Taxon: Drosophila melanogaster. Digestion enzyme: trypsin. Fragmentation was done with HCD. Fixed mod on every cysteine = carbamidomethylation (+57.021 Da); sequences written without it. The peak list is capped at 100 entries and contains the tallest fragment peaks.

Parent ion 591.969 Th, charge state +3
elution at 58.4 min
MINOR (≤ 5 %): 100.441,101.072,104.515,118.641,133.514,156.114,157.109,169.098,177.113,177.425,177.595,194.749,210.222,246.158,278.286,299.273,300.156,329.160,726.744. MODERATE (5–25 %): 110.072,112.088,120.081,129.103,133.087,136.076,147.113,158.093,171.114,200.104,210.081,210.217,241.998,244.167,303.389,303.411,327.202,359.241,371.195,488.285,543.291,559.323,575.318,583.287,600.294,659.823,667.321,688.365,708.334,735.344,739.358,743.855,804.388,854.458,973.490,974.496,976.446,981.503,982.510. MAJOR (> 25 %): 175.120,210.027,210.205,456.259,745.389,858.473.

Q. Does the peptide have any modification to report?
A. Modifications to report: none.

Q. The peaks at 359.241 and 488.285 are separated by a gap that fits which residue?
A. Between the peaks lies a gap of 129.044, matching glutamate (E), for which the residue mass is 129.043.

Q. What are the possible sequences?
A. RAIDSVRGDNDSEALR (99%)

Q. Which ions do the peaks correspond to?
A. R-NH3 immonium at 112.088, y1-H2O at 157.109, y1-NH3 at 158.093, y1 at 175.120, AID internal at 300.156, RGD internal at 329.160, y3 at 359.241, b4 at 456.259, y4 at 488.285, b5 at 543.291, y5 at 575.318, b11^2 at 600.294, y12^2 at 659.823, b13^2 at 708.334, b14-NH3^2 at 735.344, b14^2 at 743.855, y7 at 804.388, y9 at 976.446

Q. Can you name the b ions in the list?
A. b4, b5, b11, b13 and b14.

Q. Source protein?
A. MICOS complex subunit Mic60 (Mitofilin, P91928), residues 419 to 434.

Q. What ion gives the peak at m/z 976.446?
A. The peak at m/z 976.446 comes from y9, that is, the last 9 residues (GDNDSEALR), charge 1+.

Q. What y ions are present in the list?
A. y1, y3, y4, y5, y7, y9 and y12.